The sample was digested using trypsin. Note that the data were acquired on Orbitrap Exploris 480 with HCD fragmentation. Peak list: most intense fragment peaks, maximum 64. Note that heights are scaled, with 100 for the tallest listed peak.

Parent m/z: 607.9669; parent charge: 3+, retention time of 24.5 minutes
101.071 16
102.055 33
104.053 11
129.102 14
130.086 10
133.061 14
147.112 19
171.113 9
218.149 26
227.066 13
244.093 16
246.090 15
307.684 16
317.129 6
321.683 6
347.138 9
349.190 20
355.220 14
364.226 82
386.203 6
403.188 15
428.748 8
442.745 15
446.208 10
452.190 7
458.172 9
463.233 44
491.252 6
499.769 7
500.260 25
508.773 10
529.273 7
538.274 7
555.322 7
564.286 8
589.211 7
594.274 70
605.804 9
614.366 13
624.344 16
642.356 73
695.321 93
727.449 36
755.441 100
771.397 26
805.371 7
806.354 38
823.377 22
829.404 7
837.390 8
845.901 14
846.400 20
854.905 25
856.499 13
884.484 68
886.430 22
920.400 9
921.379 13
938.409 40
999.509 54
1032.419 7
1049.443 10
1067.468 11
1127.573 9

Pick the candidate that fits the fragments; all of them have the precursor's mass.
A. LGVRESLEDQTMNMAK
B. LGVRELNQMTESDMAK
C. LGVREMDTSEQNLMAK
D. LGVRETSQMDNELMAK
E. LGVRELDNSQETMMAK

Candidate A. Series b and y, matched ions: 20 for A, 6 for B, 6 for C, 6 for D and 6 for E.

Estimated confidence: very high, 99%
Fragment matches: 101.071: Q immonium; 102.055: E immonium; 104.053: M immonium; 129.102: y1-H2O; 130.086: y1-NH3; 147.112: y1; 171.113: b2; 218.149: y2; 244.093: internal-DQ; 246.090: internal-MN; 317.129: internal-NMA; 321.683: b6++; 347.138: internal-TMN; 349.190: y3; 403.188: y7-H2O++; 442.745: b8++; 446.208: y4-NH3; 463.233: y4; 491.252: b9-H2O++; 500.260: b9++; 555.322: b5; 564.286: b10++; 594.274: y5; 605.804: b11-H2O++; 614.366: a6; 624.344: b6-H2O; 642.356: b6; 695.321: y6; 727.449: a7; 755.441: b7; 805.371: y7-H2O; 806.354: y7-NH3; 823.377: y7; 845.901: y15-H2O++; 846.400: y15-NH3++; 854.905: y15++; 884.484: b8; 920.400: y8-H2O; 921.379: y8-NH3; 938.409: y8; 999.509: b9; 1049.443: y9-H2O; 1127.573: b10